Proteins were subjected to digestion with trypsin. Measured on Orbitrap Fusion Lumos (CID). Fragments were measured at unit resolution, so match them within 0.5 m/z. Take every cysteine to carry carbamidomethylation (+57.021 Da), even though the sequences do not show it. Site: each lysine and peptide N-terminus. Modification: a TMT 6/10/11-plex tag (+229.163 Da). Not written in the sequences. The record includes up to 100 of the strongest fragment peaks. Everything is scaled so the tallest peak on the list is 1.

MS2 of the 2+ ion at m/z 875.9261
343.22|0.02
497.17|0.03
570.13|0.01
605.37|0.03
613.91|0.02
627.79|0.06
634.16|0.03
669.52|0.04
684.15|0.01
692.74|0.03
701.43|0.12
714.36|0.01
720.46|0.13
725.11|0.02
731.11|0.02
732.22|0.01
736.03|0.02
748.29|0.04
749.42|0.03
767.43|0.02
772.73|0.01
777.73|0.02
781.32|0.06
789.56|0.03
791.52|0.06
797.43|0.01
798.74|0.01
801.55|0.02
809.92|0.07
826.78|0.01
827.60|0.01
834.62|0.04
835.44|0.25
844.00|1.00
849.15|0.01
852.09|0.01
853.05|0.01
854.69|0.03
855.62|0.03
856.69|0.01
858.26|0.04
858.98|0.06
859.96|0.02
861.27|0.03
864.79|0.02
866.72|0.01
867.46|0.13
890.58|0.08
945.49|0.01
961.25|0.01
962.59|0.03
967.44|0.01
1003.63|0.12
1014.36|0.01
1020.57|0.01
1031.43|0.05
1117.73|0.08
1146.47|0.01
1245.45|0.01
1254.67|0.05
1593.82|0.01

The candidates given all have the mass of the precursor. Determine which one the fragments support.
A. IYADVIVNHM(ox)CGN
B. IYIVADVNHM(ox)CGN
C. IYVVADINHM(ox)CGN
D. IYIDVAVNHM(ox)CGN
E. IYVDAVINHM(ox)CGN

The answer is E, IYVDAVINHM(ox)CGN.

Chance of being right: 99%
Fragment matches: y4 497.17, b3 605.37, y5 634.16, b10²⁺ 701.43, b4 720.46, y6 748.29, b5 791.52, b12²⁺ 809.92, y7 861.27, b6 890.58, b7 1003.63, y9 1031.43, b8 1117.73, b9 1254.67